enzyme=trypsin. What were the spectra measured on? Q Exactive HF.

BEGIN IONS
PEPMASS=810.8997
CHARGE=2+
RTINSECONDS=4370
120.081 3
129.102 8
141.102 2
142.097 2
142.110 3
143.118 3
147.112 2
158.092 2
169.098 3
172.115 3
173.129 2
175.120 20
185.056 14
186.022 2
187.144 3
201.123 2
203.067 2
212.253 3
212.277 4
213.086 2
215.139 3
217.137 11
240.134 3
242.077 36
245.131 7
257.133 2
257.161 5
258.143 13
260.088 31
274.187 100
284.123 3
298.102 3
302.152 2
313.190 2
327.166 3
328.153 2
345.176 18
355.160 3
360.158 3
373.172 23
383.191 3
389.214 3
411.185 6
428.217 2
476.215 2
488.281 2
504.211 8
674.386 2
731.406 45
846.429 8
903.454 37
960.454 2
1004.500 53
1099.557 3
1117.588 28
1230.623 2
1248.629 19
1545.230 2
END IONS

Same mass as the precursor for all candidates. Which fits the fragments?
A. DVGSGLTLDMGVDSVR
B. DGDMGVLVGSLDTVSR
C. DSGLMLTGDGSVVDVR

Candidate C: DSGLMLTGDGSVVDVR. Tally of matched b and y ions: 2 for A, 1 for B and 15 for C.

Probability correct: 0.99
Fragment annotation:
175.120: y1
274.187: y2
389.214: y3
488.281: y4
674.386: y6
731.406: y7
846.429: y8
903.454: y9
1004.500: y10
1117.588: y11
1248.629: y12
203.067: b2
260.088: b3
373.172: b4
504.211: b5
158.092: y1-NH3
257.161: y2-NH3
1230.623: y12-H2O
185.056: b2-H2O
242.077: b3-H2O
355.160: b4-H2O
345.176: a4
476.215: a5
187.144: int(LT-CO)
215.139: int(LT)
217.137: int(LM-CO)
240.134: int(SGL-H2O)
245.131: int(LM)
258.143: int(SGL)
302.152: int(GLM)